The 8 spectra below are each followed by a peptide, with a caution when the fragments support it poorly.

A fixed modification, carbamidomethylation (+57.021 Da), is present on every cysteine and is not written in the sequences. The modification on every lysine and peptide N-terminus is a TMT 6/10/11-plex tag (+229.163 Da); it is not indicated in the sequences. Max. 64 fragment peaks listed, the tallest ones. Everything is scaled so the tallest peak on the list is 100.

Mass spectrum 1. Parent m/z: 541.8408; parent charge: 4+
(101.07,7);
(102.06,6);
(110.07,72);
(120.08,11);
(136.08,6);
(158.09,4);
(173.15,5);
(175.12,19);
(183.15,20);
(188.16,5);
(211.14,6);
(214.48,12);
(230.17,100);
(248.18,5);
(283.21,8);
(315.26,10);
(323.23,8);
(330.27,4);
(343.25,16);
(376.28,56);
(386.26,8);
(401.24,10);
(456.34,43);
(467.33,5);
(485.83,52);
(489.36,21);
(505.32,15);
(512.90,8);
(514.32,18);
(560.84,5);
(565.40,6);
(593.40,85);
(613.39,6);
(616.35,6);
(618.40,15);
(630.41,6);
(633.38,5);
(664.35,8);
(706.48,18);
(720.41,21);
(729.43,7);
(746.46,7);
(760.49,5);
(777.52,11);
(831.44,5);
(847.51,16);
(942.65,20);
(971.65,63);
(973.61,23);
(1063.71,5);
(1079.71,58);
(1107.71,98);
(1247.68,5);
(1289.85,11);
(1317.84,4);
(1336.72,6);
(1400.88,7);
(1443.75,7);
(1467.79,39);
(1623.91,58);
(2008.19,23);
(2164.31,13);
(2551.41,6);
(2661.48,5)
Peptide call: GNIVKHPLTQELK
Probability: 99%
Close rivals: none close
Source protein: Small ribosomal subunit protein bS6m (MRPS6, P82932)
Order not fixed by the main ion series: G1-N2, P7-L8
Peak identities:
| m/z | ion |
|---|---|
| 376.28 | y1 |
| 489.36 | y2 |
| 618.40 | y3 |
| 746.46 | y4 |
| 847.51 | y5 |
| 401.24 | b2 |
| 514.32 | b3 |
| 613.39 | b4 |
| 485.83 | b5^2 |
| 1107.71 | b6 |
| 1317.84 | b8 |
| 729.43 | y4-NH3 |
| 1400.88 | b9-H2O |
| 1079.71 | a6 |
| 1289.85 | a8 |
| 101.07 | imm. Q |
| 102.06 | imm. E |
| 110.07 | imm. H |
| 230.17 | intact tag |

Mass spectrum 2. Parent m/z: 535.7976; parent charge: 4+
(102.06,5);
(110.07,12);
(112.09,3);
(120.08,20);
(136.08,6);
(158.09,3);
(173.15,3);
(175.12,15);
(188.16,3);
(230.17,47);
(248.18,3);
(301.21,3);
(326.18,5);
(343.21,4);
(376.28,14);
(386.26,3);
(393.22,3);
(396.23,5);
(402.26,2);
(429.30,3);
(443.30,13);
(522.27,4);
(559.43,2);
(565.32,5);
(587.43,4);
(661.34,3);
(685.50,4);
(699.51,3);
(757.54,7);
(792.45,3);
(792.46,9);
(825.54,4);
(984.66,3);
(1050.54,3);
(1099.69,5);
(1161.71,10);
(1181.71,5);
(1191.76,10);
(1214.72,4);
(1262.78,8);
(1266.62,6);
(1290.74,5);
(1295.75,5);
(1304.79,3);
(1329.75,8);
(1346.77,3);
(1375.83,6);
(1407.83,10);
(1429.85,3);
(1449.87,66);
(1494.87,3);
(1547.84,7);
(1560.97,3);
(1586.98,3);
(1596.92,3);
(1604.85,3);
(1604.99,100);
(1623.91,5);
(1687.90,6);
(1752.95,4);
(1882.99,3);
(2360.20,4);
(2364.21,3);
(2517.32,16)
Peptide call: KAVQVDDDQFCK
Probability: 99%
Close rivals: none close
Source protein: Suppressor of IKBKE 1 (SIKE1, Q9BRV8)
Order not fixed by the main ion series: A2-V3, Q9-C11
Peak identities:
| m/z | ion |
|---|---|
| 376.28 | y1 |
| 587.43 | b1 |
| 757.54 | b3 |
| 443.30 | b4^2 |
| 984.66 | b5 |
| 1099.69 | b6 |
| 1214.72 | b7 |
| 1329.75 | b8 |
| 559.43 | a1 |
| 120.08 | imm. F |
| 230.17 | intact tag |

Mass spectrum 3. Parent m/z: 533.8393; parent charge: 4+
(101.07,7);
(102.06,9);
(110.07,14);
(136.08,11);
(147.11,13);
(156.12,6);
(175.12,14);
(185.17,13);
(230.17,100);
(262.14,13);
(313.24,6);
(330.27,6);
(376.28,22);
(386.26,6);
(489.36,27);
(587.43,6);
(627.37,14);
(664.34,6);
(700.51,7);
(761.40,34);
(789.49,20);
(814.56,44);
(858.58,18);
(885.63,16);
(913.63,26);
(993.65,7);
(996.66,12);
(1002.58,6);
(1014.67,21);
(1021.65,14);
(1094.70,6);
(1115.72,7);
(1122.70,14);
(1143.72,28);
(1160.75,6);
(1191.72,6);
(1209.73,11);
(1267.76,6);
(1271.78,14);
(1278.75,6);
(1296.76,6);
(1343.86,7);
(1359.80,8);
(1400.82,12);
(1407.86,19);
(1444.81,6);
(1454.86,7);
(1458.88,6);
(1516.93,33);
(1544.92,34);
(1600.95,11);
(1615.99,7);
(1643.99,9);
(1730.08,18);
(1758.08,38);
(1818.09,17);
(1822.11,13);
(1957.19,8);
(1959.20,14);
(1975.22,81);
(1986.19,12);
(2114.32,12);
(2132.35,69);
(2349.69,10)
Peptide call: SKDFKNHVIK
Probability: 90%
Close rivals: none close
Source protein: Sorting nexin-1 (SNX1, Q13596)
Order not fixed by the main ion series: S1-K2, F4-N6
Peak identities:
| m/z | ion |
|---|---|
| 376.28 | y1 |
| 489.36 | y2 |
| 1343.86 | y7 |
| 1458.88 | y8 |
| 789.49 | b3 |
| 1407.86 | b6 |
| 1544.92 | b7 |
| 1643.99 | b8 |
| 1516.93 | a7 |
| 1615.99 | a8 |
| 2132.35 | parent |
| 110.07 | imm. H |
| 230.17 | intact tag |

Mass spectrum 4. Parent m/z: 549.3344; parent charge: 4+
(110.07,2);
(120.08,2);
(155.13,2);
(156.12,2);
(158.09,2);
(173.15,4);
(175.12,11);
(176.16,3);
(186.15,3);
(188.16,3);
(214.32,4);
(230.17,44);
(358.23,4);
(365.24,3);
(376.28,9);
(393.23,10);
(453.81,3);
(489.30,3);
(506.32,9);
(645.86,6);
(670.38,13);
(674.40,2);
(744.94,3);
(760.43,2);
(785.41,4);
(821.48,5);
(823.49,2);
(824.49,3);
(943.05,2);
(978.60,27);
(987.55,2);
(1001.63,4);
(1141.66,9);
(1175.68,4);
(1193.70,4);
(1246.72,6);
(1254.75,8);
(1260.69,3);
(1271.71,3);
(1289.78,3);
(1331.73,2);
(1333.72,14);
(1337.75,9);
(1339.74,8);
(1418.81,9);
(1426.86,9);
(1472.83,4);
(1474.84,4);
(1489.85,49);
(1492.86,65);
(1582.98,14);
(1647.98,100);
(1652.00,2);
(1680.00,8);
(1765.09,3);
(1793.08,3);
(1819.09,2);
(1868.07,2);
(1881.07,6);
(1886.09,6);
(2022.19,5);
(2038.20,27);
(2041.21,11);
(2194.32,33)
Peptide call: FGSSKIDKELINR
Probability: 75%
Close rivals: VKYEGASAEVGKLR (10%)
Peak identities, taking the likeliest candidate:
| m/z | ion |
|---|---|
| 175.12 | y1 |
| 1001.63 | y6 |
| 1193.70 | b7 |
| 1680.00 | b9 |
| 1793.08 | b10 |
| 158.09 | y1-NH3 |
| 1175.68 | b7-H2O |
| 1652.00 | a9 |
| 1765.09 | a10 |
| 2194.32 | parent |
| 120.08 | imm. F |
| 230.17 | intact tag |

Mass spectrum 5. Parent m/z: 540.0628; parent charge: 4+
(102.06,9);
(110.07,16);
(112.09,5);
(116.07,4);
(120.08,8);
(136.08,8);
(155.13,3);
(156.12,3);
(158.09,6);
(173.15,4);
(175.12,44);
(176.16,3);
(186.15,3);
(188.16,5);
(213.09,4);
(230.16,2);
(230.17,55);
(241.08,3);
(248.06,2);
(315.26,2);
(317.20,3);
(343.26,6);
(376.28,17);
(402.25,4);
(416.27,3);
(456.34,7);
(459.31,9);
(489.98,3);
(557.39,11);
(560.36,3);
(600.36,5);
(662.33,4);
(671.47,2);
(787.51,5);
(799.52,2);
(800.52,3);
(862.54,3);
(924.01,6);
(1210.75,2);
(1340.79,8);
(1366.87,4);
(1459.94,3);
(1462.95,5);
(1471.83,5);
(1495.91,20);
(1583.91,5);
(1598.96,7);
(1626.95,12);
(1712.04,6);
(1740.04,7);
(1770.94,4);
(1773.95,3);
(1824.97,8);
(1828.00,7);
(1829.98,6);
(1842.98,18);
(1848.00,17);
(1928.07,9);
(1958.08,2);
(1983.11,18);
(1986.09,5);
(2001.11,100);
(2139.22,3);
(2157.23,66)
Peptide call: SSKTFKEMLQDR
Probability: 99%
Close rivals: none close
Source protein: LIM domain only protein 7 (LMO7, Q8WWI1)
Order not fixed by the main ion series: S2-T4, F5-K6, Q10-D11
Peak identities:
| m/z | ion |
|---|---|
| 175.12 | y1 |
| 662.33 | y5 |
| 317.20 | b1 |
| 862.54 | b4 |
| 1366.87 | b6 |
| 1495.91 | b7 |
| 1626.95 | b8 |
| 1740.04 | b9 |
| 1983.11 | b11 |
| 158.09 | y1-NH3 |
| 1598.96 | a8 |
| 1712.04 | a9 |
| 2157.23 | parent |
| 102.06 | imm. E |
| 112.09 | imm. R-NH3 |
| 120.08 | imm. F |
| 230.17 | intact tag |

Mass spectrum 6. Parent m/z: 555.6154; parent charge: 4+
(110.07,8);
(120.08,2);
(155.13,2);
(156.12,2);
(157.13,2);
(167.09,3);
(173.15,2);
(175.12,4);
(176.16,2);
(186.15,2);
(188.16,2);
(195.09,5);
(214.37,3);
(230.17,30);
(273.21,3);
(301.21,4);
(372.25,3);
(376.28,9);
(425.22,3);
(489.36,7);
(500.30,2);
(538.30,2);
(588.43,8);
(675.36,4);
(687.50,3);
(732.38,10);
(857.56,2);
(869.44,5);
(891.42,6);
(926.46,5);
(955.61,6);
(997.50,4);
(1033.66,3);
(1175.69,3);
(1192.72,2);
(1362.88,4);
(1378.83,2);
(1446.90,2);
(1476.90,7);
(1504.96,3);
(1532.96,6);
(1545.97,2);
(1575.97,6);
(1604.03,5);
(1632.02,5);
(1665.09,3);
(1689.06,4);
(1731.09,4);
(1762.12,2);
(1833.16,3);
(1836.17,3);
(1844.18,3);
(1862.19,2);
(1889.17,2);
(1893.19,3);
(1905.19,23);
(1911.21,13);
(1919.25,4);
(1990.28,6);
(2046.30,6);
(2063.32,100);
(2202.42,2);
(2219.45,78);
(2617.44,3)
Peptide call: AAQKGFNKVVLK
Probability: 99%
Close rivals: none close
Source protein: DNA-dependent protein kinase catalytic subunit (PRKDC, P78527)
Order not fixed by the main ion series: G5-N7
Peak identities:
| m/z | ion |
|---|---|
| 376.28 | y1 |
| 489.36 | y2 |
| 588.43 | y3 |
| 687.50 | y4 |
| 1362.88 | y8 |
| 1919.25 | y11 |
| 301.21 | b1 |
| 372.25 | b2 |
| 500.30 | b3 |
| 857.56 | b4 |
| 1175.69 | b7 |
| 1532.96 | b8 |
| 1632.02 | b9 |
| 1731.09 | b10 |
| 1844.18 | b11 |
| 273.21 | a1 |
| 1504.96 | a8 |
| 1604.03 | a9 |
| 2219.45 | parent |
| 120.08 | imm. F |
| 230.17 | intact tag |

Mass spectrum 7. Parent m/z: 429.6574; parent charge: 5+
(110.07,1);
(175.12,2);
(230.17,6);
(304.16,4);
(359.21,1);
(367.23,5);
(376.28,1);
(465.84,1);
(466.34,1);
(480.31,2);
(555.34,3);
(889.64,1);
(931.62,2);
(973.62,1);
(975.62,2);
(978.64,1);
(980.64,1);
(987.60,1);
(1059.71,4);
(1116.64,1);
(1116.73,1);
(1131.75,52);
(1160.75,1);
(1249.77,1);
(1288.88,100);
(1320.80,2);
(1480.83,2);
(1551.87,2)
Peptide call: HILACASASDKKR
Probability: 90%
Close rivals: none close
Source protein: PR domain zinc finger protein 2 (PRDM2, Q13029)
Order not fixed by the main ion series: S7-D10
Peak identities:
| m/z | ion |
|---|---|
| 175.12 | y1 |
| 889.64 | y3 |
| 1249.77 | y7 |
| 1320.80 | y8 |
| 1480.83 | y9 |
| 1551.87 | y10 |
| 367.23 | b1 |
| 480.31 | b2 |
| 110.07 | imm. H |
| 230.17 | intact tag |

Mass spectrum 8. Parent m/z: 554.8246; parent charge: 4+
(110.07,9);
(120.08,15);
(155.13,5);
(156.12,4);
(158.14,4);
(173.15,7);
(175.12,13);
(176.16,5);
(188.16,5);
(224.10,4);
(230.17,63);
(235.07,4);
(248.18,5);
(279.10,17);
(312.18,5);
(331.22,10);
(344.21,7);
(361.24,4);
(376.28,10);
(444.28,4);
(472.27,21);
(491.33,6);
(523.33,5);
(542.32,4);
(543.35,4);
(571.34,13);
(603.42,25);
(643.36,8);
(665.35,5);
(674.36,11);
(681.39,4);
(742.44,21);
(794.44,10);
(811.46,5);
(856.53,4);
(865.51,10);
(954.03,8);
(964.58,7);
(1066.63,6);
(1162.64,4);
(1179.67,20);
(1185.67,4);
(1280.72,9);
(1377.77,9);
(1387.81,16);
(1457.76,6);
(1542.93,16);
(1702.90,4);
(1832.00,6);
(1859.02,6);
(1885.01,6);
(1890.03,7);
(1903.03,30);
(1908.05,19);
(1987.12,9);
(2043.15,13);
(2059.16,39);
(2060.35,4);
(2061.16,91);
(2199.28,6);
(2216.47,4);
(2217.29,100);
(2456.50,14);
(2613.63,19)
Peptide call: TVEDKYKCEK
Probability: 90%
Close rivals: none close
Source protein: TNF receptor-associated factor 3 (TRAF3, Q13114)
Order not fixed by the main ion series: V2-D4, Y6-K7, C8-E9
Peak identities:
| m/z | ion |
|---|---|
| 376.28 | y1 |
| 665.35 | y3 |
| 1185.67 | y5 |
| 1542.93 | y6 |
| 472.27 | y9^4 |
| 331.22 | b1 |
| 674.36 | b4 |
| 230.17 | intact tag |

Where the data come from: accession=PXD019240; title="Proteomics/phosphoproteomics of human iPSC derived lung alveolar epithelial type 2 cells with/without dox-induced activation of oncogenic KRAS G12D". The sample was prepared from Homo sapiens. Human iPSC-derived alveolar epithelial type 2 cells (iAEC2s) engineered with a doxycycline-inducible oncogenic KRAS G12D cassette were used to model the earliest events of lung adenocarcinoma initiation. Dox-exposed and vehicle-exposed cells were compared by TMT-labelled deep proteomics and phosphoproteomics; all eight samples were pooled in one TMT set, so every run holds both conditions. Digestion: trypsin. The instrument was Q Exactive HF-X. Note that fragments of known charge are reported as if singly charged.